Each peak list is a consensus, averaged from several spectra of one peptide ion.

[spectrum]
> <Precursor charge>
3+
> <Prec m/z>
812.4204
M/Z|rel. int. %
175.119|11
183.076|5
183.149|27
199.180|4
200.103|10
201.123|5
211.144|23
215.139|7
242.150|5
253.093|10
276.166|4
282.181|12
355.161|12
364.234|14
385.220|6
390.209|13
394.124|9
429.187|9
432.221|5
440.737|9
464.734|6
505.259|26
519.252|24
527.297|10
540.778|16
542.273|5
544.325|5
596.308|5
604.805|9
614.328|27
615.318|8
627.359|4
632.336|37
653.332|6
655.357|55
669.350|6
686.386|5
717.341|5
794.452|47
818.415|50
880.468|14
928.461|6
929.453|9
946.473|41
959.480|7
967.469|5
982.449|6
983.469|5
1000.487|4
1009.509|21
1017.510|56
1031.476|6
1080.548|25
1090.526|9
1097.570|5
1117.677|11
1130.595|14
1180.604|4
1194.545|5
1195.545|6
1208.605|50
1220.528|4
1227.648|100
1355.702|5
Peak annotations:
y1 +R: 175.119
y2 +T: 276.166
y3 +N: 390.209
y4 +E: 519.252
y5 +I: 632.336
y6 +W: 818.415
y7 +Q: 946.473
y8 +A: 1017.510
y9 +L: 1130.595
y10 +P: 1227.648
y10++: 614.328
y11 +Q: 1355.702
b3 +IIH: 364.234
b4 +Y: 527.297
b5 +Q: 655.357
b7 +PQ: 880.468
b7++: 440.737
b8 +E: 1009.509
b8++: 505.259
b9 +A: 1080.548
b9++: 540.778
b10 +Q: 1208.605
b10++: 604.805
b11++ +P: 653.332
y7-H2O: 928.461
y7-NH3: 929.453
y7-H2O++: 464.734
y8-NH3: 1000.487
y11-H2O++: 669.350
b7-NH3++: 432.221
a2: 199.180
a5: 627.359
a10: 1180.604
PL-CO internal: 183.149
AQ internal: 200.103
PL internal: 211.144
PLA internal: 282.181
PQE internal: 355.161
HYQ internal: 429.187
IHYQ internal: 542.273
First choice: IIHYQPQEAQPLAQWIENTR (near certain)
Mods: none | Elemental formula: C110H167N31O32 | Intensity explained: 80% | From protein: D-tagatose-1,6-bisphosphate aldolase subunit GatZ (gatZ, P0C8J8) | Residues whose order the peaks leave open: I1-H3, P6-Q7

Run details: The specimen is from Escherichia coli. Precursor fragmentation: HCD.